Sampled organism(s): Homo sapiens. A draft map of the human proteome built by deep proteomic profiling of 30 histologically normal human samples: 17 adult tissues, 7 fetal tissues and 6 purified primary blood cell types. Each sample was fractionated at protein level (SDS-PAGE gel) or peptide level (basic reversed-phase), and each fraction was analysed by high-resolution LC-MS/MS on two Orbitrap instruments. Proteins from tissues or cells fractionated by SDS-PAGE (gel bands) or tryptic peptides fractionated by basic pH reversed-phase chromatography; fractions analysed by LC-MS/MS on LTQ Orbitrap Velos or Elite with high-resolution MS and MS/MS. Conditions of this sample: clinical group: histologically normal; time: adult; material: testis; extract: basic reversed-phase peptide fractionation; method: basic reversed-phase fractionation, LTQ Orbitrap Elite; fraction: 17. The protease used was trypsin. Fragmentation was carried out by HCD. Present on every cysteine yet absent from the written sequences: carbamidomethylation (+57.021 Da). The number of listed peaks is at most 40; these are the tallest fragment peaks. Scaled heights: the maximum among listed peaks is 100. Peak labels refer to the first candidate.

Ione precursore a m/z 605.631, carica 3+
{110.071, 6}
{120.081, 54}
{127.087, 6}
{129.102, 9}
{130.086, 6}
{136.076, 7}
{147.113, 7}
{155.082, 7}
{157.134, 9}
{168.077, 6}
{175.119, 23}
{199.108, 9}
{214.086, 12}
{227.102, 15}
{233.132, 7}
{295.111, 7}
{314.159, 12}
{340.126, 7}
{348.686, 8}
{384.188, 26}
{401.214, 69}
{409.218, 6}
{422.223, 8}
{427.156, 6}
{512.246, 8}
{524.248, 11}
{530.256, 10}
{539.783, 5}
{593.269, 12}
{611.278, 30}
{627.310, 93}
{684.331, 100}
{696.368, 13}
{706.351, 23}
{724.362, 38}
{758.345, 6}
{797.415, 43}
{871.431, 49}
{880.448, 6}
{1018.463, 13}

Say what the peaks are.
684.331 y6, 627.310 y5, 401.214 y3, 120.081 immonium F, 871.431 b8, 797.415 y7, 724.362 b7, 611.278 b6, 384.188 y3-17, 175.119 y1, 706.351 b7-18, 227.102 int(PE), 1018.463 b9, 696.368 a7, 593.269 b6-18, 314.159 y5^2, 524.248 b5, 530.256 y4, 157.134 a2, 199.108 int(PE-28), 512.246 y4-18, 295.111 int(FM[Oxidation]), 340.126 int(SHD), 155.082 int(GP), 127.087 int(GP-28), 880.448 y8-64, 427.156 int(SHDS), 409.218 b4, 110.071 immonium H

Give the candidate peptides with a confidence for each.
ALSHDSIFM[Oxidation]LGPEPER, near certain

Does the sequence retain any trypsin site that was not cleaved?
Zero.

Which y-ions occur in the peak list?
y1, y3, y4, y5, y6 and y7.